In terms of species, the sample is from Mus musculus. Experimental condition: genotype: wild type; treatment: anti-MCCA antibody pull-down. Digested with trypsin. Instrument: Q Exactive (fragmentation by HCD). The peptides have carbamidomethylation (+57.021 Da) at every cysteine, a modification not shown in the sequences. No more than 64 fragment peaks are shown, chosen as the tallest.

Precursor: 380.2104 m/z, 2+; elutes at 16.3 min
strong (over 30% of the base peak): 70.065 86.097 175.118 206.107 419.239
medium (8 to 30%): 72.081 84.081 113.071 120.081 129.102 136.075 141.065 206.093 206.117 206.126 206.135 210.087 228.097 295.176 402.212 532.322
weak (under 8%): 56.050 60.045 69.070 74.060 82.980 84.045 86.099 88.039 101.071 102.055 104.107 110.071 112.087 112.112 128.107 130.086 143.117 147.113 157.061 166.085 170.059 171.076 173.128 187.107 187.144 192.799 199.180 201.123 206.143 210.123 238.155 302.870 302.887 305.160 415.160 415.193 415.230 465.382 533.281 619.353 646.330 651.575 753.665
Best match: [+26.0157]-GGSLPFR, probability 85%; something unlisted, probability 15%
Calculated mass: 758.4075 Da | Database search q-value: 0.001 | Protein: Basement membrane-specific heparan sulfate proteoglycan core protein (Hspg2, Q05793) | Taxon: Mus musculus | Neutral mass: 758.406 Da
What each peak is:
56.050 a(1)
60.045 immonium S
70.065 immonium P
84.045 b(1)
86.097 immonium L/I
112.087 immonium R-NH3
113.071 a(2)
120.081 immonium F
141.065 b(2)
173.128 SL-CO internal
175.118 y(1)
201.123 SL internal
210.087 b(3)-H2O
228.097 b(3)
305.160 y(2)-NH3
402.212 y(3)-NH3
419.239 y(3)
532.322 y(4)
619.353 y(5)